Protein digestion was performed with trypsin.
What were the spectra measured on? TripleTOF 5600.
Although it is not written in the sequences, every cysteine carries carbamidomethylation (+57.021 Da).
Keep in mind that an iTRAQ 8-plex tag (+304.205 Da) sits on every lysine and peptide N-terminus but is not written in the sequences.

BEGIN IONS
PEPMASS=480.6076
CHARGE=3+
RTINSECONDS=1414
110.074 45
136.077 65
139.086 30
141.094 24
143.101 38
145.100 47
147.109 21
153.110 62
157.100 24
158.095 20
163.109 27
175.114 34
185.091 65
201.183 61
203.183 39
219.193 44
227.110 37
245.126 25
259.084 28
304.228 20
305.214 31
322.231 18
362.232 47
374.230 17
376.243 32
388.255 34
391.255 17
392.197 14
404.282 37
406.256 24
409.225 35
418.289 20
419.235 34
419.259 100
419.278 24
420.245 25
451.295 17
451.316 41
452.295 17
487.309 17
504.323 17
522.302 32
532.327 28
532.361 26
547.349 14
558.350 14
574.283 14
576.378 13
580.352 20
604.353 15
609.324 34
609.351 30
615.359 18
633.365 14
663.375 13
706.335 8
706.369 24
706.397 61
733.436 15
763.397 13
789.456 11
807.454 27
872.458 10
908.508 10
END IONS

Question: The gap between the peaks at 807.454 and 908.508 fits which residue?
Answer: A difference of 101.054 is observed; it matches threonine (T), residue mass 101.048.

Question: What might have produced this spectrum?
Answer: NLTTPSIFSR, 0.99

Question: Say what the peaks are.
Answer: 175.114 is y1, 409.225 is y3, 522.302 is y4, 609.324 is y5, 706.397 is y6, 807.454 is y7, 908.508 is y8, 419.259 is b1, 532.327 is b2, 633.365 is b3, 158.095 is y1-NH3, 245.126 is y2-NH3, 392.197 is y3-NH3, 789.456 is y7-H2O, 615.359 is b3-H2O, 391.255 is a1, 305.214 is intact tag

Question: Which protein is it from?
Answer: WPP domain-containing protein (Ahy_B02g059146, A0A445AG80), residues 35 to 44 (other genes whose proteins hold it: 1).

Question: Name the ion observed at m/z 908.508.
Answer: Peak at m/z 908.508, assigned y8: the last 8 residues (TTPSIFSR), charge 1+.

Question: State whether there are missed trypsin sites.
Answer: None present.